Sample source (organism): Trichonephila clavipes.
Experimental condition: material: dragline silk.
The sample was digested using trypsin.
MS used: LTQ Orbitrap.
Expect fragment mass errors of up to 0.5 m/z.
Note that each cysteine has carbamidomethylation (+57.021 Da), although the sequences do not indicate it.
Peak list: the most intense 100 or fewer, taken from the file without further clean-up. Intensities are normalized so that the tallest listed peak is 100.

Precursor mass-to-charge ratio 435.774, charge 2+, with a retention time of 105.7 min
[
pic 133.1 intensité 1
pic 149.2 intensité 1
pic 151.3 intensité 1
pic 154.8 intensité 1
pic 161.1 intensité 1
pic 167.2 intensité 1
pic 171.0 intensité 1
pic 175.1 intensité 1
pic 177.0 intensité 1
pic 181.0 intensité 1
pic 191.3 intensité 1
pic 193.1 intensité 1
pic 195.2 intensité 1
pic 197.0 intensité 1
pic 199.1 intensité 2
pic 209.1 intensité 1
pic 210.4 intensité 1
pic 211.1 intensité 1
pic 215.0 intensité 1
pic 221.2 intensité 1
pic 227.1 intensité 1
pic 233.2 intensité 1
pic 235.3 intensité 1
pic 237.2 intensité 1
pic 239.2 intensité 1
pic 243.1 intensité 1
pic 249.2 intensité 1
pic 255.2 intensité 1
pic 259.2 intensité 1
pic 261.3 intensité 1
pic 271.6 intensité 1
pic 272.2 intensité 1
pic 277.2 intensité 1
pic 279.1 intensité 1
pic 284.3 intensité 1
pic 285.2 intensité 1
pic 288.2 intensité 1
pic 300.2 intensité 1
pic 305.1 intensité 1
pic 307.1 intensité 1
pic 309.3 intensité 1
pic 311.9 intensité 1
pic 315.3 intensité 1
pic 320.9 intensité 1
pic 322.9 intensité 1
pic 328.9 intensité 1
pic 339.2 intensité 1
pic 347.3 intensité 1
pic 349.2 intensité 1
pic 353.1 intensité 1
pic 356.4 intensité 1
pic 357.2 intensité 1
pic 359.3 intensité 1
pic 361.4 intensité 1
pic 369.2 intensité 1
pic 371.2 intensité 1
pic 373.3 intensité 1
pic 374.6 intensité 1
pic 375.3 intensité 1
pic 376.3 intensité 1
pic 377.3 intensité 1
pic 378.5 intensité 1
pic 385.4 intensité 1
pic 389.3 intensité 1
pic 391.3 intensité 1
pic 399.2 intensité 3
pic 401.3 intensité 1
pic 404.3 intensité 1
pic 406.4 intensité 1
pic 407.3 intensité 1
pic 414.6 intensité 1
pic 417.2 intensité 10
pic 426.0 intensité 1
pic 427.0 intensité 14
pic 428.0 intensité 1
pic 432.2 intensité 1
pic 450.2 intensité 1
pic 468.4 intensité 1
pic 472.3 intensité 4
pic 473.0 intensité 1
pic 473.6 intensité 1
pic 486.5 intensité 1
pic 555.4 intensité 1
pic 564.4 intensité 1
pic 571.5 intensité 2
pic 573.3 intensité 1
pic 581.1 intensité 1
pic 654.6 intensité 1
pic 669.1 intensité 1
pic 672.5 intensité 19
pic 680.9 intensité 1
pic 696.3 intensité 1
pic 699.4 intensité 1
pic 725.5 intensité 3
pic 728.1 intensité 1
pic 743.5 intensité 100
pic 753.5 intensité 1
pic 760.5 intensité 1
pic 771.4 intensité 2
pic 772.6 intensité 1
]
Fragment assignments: prec-H2O^2 at 427.0, a5 at 571.5
Sequence: K[Acetyl]TITIPR
Estimated confidence: very weak, 25%
Runners-up: [Acetyl]-KTITIPR (very weak, 20%); [Acetyl]-KTLTIPR (very weak, 20%); [Acetyl]-KTLTLPR (very weak, 20%)
Observed mass: 869.533 Da